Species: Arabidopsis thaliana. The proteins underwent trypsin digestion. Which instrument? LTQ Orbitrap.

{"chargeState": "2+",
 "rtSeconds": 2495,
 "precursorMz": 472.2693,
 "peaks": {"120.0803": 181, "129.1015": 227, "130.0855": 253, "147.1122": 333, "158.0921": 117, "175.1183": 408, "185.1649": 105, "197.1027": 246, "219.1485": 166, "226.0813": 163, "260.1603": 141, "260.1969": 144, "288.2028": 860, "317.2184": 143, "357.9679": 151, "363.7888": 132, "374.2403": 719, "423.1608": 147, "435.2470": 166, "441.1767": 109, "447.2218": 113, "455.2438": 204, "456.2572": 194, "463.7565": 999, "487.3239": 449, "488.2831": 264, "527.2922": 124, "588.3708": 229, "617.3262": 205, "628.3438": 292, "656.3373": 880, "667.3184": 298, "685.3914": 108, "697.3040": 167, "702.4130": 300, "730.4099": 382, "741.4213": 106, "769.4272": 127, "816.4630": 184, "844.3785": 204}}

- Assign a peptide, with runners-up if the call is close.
  GRLEAELR
Confidence: 99%

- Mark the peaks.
  463.7565 (precursor-NH3++), 656.3373 (b6), 288.2028 (y2), 175.1183 (y1), 730.4099 (y6), 628.3438 (a6), 488.2831 (y4), 197.1027 (b2-NH3), 617.3262 (y5), 456.2572 (b4), 435.2470 (y7-NH3++), 769.4272 (b7), 527.2922 (b5), 158.0921 (y1-NH3), 741.4213 (a7)

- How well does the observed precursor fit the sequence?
  The theoretical m/z is 472.2696, which gives an error of -0.7 ppm.

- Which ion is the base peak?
  For m/z 463.7565, the assignment is precursor-NH3++: the whole peptide after loss of ammonia.

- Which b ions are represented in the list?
  b4, b5, b6 and b7.